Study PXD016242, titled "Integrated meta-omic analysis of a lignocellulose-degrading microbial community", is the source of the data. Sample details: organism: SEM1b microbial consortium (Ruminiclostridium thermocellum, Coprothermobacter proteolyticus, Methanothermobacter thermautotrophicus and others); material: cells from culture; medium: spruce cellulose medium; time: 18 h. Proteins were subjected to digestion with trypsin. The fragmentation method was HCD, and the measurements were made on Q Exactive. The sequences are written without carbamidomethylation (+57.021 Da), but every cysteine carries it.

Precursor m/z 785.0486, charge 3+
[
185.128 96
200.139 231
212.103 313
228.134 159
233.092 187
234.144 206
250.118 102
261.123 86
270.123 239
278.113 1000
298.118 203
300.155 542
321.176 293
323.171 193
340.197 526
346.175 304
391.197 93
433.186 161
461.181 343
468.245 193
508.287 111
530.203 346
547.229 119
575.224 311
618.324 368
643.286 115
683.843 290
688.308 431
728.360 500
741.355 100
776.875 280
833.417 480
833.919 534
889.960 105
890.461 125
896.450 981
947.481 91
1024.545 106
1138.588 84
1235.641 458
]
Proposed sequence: (-17.03)-QWYNILADMPNKPAPYFSSK
How sure: 99%
Mods: cyclisation to pyroglutamate on the N-terminus | Formula: C111H157N25O30S | Precursor error: -0.4 ppm | Explained intensity: 89% | Bond coverage: 15 of 19 | Taxon: Acetivibrio thermocellus | Neutral mass: 2352.124 Da | Order not shown by the fragments: Q1-W2, P13-A14, P15-Y16, S19-K20
Identified fragments:
| m/z | ion |
|---|---|
| 278.113 | internal YN |
| 896.450 | y(8) |
| 300.155 | internal LAD |
| 833.919 | y(15)++ isotope |
| 340.197 | internal PNK |
| 728.360 | y(6) |
| 833.417 | y(15)++ |
| 1235.641 | y(11) |
| 688.308 | b(5) |
| 618.324 | y(11)++ |
| 461.181 | b(3) |
| 212.103 | internal PN |
| 575.224 | b(4) |
| 321.176 | y(3) |
| 683.843 | y(12)++ |
| 776.875 | y(14)++ |
| 270.123 | a(2) |
| 200.139 | internal NI-CO |
| 234.144 | y(2) |
| 298.118 | b(2) |
| 468.245 | y(4) |
| 433.186 | a(3) |
| 228.134 | internal NI |
| 890.461 | y(16)++ isotope |
| 547.229 | a(4) |
| 508.287 | internal PNKPA |
| 1024.545 | y(9) |
| 889.960 | y(16)++ |
| 250.118 | internal YN-CO |
| 741.355 | y(13)++ |
| 185.128 | internal LA |
| 391.197 | y(7)-H2O++ |
| 261.123 | internal PY |
| 1138.588 | y(10) |